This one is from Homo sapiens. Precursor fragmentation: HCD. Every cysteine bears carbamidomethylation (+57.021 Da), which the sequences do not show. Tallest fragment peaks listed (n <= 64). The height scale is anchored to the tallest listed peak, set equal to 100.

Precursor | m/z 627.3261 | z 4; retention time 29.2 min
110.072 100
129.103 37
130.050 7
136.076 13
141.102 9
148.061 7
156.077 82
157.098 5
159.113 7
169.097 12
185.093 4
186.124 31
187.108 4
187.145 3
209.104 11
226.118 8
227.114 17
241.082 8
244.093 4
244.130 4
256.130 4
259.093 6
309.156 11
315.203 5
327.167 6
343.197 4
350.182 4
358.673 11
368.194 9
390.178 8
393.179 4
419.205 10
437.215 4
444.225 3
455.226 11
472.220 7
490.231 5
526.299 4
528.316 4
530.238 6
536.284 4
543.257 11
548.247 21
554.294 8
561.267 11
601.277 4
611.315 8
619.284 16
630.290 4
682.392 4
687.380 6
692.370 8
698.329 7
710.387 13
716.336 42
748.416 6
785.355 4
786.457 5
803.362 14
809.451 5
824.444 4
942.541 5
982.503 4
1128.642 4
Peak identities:
H immonium: 110.072
y1: 156.077
y7: 716.336
int VG-CO: 129.103
int GK: 186.124
y5: 548.247
y2: 227.114
y6: 619.284
y8: 803.362
Y immonium: 136.076
b8: 710.387
int PA: 169.097
int PAGTYA: 561.267
y2-H2O: 209.104
b5: 455.226
y7 2+: 358.673
int PA-CO: 141.102
b4: 368.194
y3: 390.178
b8-H2O: 692.370
b6: 554.294
int PAG: 226.118
b7: 611.315
y7-H2O: 698.329
int SV-CO: 159.113
y5-H2O: 530.238
b15 2+: 748.416
int ASPA: 327.167
b9: 809.451
int VG: 157.098
int KSV: 315.203
int PAGTY: 490.231
a6: 526.299
y8-H2O 2+: 393.179
int ASP: 256.130
int SP: 185.093
int SVG: 244.130
int SV: 187.108
int SVGV: 343.197
b5-H2O: 437.215
b6-H2O: 536.284
b4-H2O: 350.182
y8-H2O: 785.355
a8: 682.392
y6-H2O: 601.277
Interpretation: [Gln->pyro-Glu]-QAGKSVGVVTTTRVQHASPAGTYAH
Probability correct: 99%
Modifications: cyclisation to pyroglutamate on the N-terminus; Matched intensity: 84%